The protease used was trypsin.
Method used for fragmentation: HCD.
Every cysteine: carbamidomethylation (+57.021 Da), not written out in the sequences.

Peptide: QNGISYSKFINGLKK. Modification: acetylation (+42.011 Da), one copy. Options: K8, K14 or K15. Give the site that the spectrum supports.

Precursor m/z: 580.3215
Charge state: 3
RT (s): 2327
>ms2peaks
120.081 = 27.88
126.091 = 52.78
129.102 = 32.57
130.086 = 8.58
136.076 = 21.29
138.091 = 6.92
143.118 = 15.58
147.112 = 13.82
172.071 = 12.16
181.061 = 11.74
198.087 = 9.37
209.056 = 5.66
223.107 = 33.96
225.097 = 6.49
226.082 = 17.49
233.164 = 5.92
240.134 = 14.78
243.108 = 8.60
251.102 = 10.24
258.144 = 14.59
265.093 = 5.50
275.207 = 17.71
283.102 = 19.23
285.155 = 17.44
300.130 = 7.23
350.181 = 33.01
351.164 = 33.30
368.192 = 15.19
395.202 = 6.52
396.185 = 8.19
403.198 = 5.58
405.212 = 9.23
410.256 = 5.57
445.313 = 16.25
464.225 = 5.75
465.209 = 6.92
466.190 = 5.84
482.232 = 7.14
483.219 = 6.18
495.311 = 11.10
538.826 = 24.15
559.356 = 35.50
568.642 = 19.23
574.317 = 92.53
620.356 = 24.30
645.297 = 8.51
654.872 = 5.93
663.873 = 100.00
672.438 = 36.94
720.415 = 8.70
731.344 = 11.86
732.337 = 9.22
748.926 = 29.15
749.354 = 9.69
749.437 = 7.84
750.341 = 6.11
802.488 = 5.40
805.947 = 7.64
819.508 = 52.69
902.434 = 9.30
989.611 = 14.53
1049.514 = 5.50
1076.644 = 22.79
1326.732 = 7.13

The site that agrees with y5+ at 559.356, y6+ at 672.438 and y7+ at 819.508 is K8 and not K14. The site that agrees with y5+ at 559.356, y6+ at 672.438 and y7+ at 819.508 is K8 and not K15. The site of modification is K8; the peptide is QNGISYSK(ac)FINGLKK.

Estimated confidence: 90%
Assigned peaks:
- immonium F, 120.081
- immonium K(ac)-NH3, 126.091
- y1-H2O+, 129.102
- y1-NH3+, 130.086
- immonium Y, 136.076
- immonium K(ac), 143.118
- y1+, 147.112
- int(NG), 172.071
- int(SY-CO), 223.107
- b2-H2O+, 225.097
- b2-NH3+, 226.082
- int(SK(ac)-H2O), 240.134
- b2+, 243.108
- int(SY), 251.102
- int(SK(ac)), 258.144
- y2+, 275.207
- b3-NH3+, 283.102
- int(NGI), 285.155
- b3+, 300.130
- b4-H2O+, 395.202
- b4-NH3+, 396.185
- int(SK(ac)F), 405.212
- y7++, 410.256
- y4+, 445.313
- b5-H2O+, 482.232
- b5-NH3+, 483.219
- y8++, 495.311
- y9++, 538.826
- y5+, 559.356
- p-H2O+++, 574.317
- y10++, 620.356
- b6-H2O+, 645.297
- y11-H2O++, 654.872
- y11++, 663.873
- y6+, 672.438
- y12++, 720.415
- y13++, 748.926
- b7+, 750.341
- y7-NH3+, 802.488
- y14++, 805.947
- y7+, 819.508
- b8-H2O+, 902.434
- y8+, 989.611
- y9+, 1076.644
- y11+, 1326.732